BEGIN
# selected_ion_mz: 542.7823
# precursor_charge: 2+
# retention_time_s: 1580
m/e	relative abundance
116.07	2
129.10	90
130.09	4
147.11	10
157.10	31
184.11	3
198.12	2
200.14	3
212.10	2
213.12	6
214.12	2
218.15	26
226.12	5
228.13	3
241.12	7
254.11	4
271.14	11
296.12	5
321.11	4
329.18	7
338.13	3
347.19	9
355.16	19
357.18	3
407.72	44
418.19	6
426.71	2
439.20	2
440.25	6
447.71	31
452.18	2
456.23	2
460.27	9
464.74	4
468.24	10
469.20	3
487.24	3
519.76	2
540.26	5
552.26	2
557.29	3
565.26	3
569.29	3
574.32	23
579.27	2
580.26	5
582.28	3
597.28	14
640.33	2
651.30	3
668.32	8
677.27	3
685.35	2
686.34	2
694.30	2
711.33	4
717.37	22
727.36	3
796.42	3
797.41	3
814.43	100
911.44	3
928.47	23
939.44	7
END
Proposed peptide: GVNPE(me)NLEAK - very likely
Monoisotopic mass: 1083.5560 Da
Backbone bonds with an ion: 8 of 9
Source protein: OmpA/MotB domain protein (Fjoh_0697, A5FM39)
Location: 442-451
Explained peaks:
y(1) 147.11
y(2) 218.15
y(3) 347.19
y(4) 460.27
y(5) 574.32
y(6) 717.37
y(7) 814.43
y(7)++ 407.72
y(8) 928.47
y(8)++ 464.74
b(2) 157.10
b(3) 271.14
y(1)-NH3 130.09
y(2)-H2O 200.14
y(3)-H2O 329.18
y(5)-NH3 557.29
y(7)-H2O 796.42
y(7)-NH3 797.41
y(8)-NH3 911.44
y(8)-NH3++ 456.23
b(3)-NH3 254.11
a(2) 129.10
internal NP-CO 184.11
internal NP 212.10
internal PE(me)-CO 213.12
internal VN 214.12
internal NL 228.13
internal PE(me) 241.12
internal NPE(me) 355.16
internal NLE 357.18
internal PE(me)NL 468.24
internal NPE(me)N 469.20
internal PE(me)NLE 597.28
internal PE(me)NLEA 668.32

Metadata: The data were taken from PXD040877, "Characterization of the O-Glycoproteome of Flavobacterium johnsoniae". Sample origin: Flavobacterium johnsoniae UW101. Experimental condition: strain: UW101; material: soluble fraction; extract: SDS-PAGE gel bands, trypsin digest. Protease for the digest: trypsin. Note that the instrument was Orbitrap Fusion Lumos.